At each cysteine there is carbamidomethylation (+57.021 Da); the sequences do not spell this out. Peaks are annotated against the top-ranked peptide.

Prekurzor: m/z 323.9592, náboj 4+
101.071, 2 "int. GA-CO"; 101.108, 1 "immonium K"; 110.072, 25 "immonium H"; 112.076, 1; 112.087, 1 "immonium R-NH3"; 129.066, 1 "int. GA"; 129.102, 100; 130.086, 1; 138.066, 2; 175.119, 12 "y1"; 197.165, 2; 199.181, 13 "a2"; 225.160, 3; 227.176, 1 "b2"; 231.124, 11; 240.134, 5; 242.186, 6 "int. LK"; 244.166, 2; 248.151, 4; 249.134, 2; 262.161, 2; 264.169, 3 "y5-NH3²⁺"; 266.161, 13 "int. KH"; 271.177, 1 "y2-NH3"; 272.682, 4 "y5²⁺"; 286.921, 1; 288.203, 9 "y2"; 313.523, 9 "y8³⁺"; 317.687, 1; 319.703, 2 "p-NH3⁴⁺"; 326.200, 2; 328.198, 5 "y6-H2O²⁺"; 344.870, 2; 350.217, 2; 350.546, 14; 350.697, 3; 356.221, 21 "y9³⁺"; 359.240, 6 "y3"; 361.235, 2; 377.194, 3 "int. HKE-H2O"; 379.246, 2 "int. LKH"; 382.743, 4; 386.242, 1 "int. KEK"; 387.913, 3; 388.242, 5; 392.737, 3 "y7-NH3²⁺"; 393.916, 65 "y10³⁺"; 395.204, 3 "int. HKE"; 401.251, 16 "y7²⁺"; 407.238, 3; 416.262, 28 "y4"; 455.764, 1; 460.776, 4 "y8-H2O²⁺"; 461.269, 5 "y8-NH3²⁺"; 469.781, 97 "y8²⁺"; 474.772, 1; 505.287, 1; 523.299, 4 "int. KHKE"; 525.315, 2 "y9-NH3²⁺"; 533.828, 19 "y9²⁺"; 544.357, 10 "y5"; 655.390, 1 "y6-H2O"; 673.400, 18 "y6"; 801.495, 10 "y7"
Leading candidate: LLKHKEKGAIR, 0.99
Modified residues: none | Formula: C58H105N19O14 | Theoretical neutral mass: 1291.8088 Da | Error: -0.9 ppm | Matched intensity: 70% | Bonds covered: 10 of 10 | Source protein: Ran-specific GTPase-activating protein (RANBP1, P43487) | Taxon: Homo sapiens | Residues whose order the peaks leave open: none

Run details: The sample was prepared from Homo sapiens. The protease used was trypsin. Fragmentation was carried out by HCD.